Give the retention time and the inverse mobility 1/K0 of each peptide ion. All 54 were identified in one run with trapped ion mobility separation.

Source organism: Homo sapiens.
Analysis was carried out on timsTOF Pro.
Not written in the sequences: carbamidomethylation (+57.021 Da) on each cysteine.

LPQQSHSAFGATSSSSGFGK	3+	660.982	35.5	0.867
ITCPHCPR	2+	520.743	16.1	0.842
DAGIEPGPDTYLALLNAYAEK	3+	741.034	100.8	0.960
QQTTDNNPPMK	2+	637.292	16.6	0.912
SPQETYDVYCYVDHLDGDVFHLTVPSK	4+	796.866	91.2	0.973
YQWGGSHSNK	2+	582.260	12.2	0.880
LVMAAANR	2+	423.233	24.0	0.788
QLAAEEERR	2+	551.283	10.5	0.870
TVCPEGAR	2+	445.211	12.2	0.780
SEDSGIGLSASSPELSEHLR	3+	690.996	53.6	0.893
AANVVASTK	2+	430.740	9.1	0.780
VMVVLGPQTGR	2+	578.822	46.6	0.891
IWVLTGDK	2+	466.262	53.3	0.810
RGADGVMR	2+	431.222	3.2	0.773
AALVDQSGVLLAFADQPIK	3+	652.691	90.4	0.947
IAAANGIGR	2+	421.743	22.7	0.792
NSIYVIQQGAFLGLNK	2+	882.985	77.5	1.124
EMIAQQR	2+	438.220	16.6	0.780
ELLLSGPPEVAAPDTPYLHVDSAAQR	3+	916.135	77.7	1.030
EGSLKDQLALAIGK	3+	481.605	57.2	0.780
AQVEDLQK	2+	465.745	26.6	0.795
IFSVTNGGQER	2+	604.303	33.7	0.899
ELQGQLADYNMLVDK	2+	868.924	67.0	1.120
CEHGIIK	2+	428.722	4.7	0.770
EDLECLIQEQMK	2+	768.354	72.1	1.033
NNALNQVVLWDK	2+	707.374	64.2	0.977
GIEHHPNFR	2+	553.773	16.0	0.867
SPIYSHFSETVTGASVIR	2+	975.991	59.1	1.172
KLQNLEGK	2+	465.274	7.4	0.813
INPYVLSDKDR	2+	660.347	36.6	0.979
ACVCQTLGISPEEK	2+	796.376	45.4	1.027
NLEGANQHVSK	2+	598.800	12.0	0.911
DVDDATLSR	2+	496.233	28.3	0.825
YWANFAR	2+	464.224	43.9	0.830
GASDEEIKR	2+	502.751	4.3	0.820
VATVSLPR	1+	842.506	36.6	1.199
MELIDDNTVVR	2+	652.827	53.7	0.939
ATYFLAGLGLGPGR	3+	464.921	55.5	0.823
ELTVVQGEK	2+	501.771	28.6	0.827
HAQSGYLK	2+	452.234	0.3	0.797
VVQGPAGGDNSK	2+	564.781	11.4	0.879
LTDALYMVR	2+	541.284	54.6	0.883
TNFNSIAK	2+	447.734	26.4	0.785
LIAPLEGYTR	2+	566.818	54.5	0.893
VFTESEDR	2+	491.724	20.1	0.823
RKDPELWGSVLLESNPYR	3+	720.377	67.4	0.943
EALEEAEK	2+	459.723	17.9	0.829
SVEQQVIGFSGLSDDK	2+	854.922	64.8	1.076
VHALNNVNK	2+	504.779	9.5	0.825
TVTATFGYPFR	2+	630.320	62.5	0.919
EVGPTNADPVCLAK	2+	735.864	46.6	0.976
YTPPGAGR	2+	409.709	17.8	0.761
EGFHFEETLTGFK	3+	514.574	65.8	0.806
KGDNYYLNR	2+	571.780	21.1	0.890